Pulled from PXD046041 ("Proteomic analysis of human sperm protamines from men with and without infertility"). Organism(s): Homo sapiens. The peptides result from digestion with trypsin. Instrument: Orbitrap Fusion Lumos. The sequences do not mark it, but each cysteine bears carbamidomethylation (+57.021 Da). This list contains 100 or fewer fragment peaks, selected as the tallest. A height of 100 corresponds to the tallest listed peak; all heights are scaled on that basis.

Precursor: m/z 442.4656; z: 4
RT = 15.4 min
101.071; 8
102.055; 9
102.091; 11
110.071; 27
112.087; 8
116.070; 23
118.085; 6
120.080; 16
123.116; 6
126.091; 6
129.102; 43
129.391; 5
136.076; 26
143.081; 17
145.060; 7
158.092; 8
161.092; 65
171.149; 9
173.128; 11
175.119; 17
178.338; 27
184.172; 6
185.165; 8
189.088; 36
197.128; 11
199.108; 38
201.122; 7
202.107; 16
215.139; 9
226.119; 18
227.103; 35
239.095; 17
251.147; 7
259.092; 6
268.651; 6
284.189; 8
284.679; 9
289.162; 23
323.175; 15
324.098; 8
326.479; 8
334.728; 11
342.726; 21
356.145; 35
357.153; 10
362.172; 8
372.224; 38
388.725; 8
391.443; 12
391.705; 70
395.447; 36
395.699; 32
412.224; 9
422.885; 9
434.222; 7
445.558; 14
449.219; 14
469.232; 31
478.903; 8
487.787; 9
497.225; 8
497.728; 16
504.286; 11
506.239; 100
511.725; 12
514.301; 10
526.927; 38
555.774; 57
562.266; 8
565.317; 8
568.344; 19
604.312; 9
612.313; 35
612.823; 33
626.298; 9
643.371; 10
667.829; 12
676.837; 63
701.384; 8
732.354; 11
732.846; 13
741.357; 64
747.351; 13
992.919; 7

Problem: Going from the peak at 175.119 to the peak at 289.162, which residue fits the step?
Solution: Difference 114.043, in line with asparagine (N) (residue mass 114.043).

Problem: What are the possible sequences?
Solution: TSPEELVNDHARENR, secure, 99%

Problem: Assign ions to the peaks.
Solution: {"imm(E)": 102.055, "imm(H)": 110.071, "imm(R-NH3)": 112.087, "y1-NH3": 158.092, "a2": 161.092, "y1": 175.119, "b2": 189.088, "PE-CO internal": 199.108, "PE internal": 227.103, "EE internal": 259.092, "y2": 289.162, "y5^2+": 323.175, "PEE internal": 356.145, "y6^2+": 391.705, "y13^4+": 395.447, "y13^4+ isotope": 395.699, "y7^2+": 449.219, "PEEL internal": 469.232, "y8-NH3^2+": 497.728, "y8^2+": 506.239, "y13^3+": 526.927, "y9^2+": 555.774, "y10^2+": 612.313, "y11-H2O^2+": 667.829, "y11^2+": 676.837, "y12-H2O^2+": 732.354, "y12-NH3^2+": 732.846, "y12^2+": 741.357}